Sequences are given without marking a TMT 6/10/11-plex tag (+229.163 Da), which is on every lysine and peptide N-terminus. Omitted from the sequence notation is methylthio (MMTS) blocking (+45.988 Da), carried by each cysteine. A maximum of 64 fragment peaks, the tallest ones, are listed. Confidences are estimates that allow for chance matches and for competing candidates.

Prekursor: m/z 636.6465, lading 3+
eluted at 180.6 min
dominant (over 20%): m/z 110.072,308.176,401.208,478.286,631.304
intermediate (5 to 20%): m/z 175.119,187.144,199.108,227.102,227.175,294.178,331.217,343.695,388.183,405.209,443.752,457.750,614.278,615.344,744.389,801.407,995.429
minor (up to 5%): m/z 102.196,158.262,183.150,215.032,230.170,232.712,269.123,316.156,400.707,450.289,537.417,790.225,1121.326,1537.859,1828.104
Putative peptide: TFHADICTLPETER
P(correct): 99%
Modified residues: only the fixed ones; Molecular formula: C79[13C]4H131N20[15N]O26S2; Share of listed intensity explained: 81%; Bond coverage: 10 of 13; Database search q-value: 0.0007; Source protein: Albumin (ALB, P49065); Taxon: Oryctolagus cuniculus
Fragment annotation: 110.072 = immonium H; 175.119 = y1; 199.108 = PE-CO internal; 227.102 = PE internal; 230.170 = intact tag; 308.176 = b3 2+; 316.156 = y5 2+; 331.217 = b1; 343.695 = b4 2+; 388.183 = y3-NH3; 401.208 = b5 2+; 405.209 = y3; 450.289 = a2; 457.750 = b6 2+; 478.286 = b2; 614.278 = y5-NH3; 615.344 = b3; 631.304 = y5; 744.389 = y6; 801.407 = b5

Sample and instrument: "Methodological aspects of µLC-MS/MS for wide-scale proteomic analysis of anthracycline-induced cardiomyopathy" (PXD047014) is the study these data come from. The specimen is from Oryctolagus cuniculus. Recorded for this sample: strain: New Zealand White; material: left ventricular myocardium; tmt channels: daunorubicin-treated and saline control, 3 animals each. Peptides were produced with trypsin as the protease. The mass spectrometer used was Q Exactive, with HCD as the fragmentation method.